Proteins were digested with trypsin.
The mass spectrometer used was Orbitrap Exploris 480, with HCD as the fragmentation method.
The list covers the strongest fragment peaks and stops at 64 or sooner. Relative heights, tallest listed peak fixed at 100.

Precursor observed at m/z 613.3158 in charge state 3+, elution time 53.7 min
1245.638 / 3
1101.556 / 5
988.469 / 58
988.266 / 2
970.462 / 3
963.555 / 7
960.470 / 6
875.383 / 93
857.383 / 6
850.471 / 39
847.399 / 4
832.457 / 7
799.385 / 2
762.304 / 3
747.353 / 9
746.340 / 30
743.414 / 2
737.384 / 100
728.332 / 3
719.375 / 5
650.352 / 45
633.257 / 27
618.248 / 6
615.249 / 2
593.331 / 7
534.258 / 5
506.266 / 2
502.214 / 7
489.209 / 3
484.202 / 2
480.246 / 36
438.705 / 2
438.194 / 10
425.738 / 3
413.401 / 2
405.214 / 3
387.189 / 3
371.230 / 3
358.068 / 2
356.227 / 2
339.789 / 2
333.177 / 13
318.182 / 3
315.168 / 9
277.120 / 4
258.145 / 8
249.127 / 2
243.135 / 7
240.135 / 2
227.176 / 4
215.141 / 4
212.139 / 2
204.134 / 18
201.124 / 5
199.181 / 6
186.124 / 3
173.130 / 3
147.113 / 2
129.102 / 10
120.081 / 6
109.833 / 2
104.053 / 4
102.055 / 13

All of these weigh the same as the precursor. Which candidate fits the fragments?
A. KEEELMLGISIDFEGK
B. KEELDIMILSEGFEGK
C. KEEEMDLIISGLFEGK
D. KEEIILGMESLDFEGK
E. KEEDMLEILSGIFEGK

KEEDMLEILSGIFEGK, option E. For the b and y ions, the match counts are 6 for A, 6 for B, 17 for C, 6 for D and 19 for E.

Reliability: 99%
What each peak is:
y1 +K 147.113
y2 +G 204.134
y3 +E 333.177
y4 +F 480.246
y5 +I 593.331
y6 +G 650.352
y7 +S 737.384
y8 +L 850.471
y8^2 425.738
y9 +I 963.555
b2 +KE 258.145
b3 +E 387.189
b4 +D 502.214
b5 +M 633.257
b6 +L 746.340
b7 +E 875.383
b7^2 438.194
b8 +I 988.469
b9 +L 1101.556
y1-H2O 129.102
y2-H2O 186.124
y3-H2O 315.168
y7-H2O 719.375
y8-H2O 832.457
b2-H2O 240.135
b4-H2O 484.202
b5-H2O 615.249
b6-H2O 728.332
b8-H2O 970.462
a8 960.470
int LS-CO 173.130
int IL-CO 199.181
int LS 201.124
int LE-CO 215.141
int IL 227.176
int LE 243.135
int FE 277.120
int GIF 318.182
int ILSG 371.230
int SGIF 405.214
Imm-E 102.055
Imm-M 104.053
Imm-F 120.081